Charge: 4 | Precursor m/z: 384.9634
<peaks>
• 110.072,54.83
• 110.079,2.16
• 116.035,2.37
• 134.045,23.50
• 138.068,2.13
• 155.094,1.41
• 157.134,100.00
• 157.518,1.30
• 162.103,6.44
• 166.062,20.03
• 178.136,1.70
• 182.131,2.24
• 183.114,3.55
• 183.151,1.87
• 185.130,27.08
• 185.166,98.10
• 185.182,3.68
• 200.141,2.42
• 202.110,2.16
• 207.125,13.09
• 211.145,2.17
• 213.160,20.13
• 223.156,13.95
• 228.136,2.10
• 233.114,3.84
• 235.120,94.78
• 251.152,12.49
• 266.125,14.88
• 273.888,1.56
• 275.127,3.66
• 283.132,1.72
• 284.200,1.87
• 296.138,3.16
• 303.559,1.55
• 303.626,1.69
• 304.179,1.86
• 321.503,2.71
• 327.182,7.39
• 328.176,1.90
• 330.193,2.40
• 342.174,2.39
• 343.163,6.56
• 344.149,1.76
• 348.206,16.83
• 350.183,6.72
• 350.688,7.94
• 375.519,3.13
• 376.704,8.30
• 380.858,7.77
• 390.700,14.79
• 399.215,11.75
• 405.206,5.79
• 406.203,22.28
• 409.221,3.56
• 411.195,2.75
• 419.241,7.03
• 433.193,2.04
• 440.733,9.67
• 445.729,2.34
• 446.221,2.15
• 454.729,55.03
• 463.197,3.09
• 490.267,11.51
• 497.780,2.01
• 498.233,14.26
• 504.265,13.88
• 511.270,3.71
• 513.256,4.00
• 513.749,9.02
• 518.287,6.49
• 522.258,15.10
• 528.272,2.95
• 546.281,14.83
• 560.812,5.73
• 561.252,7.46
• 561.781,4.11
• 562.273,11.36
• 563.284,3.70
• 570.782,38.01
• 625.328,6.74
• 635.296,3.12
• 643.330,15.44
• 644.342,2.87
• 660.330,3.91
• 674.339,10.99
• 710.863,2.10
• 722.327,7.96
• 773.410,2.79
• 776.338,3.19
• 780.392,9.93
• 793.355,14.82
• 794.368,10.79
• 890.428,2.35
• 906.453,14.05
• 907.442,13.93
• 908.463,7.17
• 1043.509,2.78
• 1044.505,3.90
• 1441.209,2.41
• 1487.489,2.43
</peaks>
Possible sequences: {"ALVLPHIASHHQVD": "99%"}
Chemical formula: C69H109N21O19; Matched intensity: 37%
Peak assignments: imm(H) (110.07), y1-18 (116.04), y1 (134.05), a2 (157.13), b2 (185.13), y2 (233.11), b3 (284.20), ASH internal (296.14), y3-18 (343.16), y3-17 (344.15), LPH internal (348.21), y10(3+) (380.86), HIAS internal (409.22), PHIA internal (419.24), y4 (498.23), y9-18(2+) (513.26), y9-17(2+) (513.75), y9(2+) (522.26), y10-18(2+) (561.78), y10-17(2+) (562.27), y10(2+) (570.78), y5 (635.30), y6 (722.33), y7-17 (776.34), y7 (793.36), y8 (906.45), y9 (1043.51)

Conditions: Sample origin: Homo sapiens. Which fragmentation method? HCD.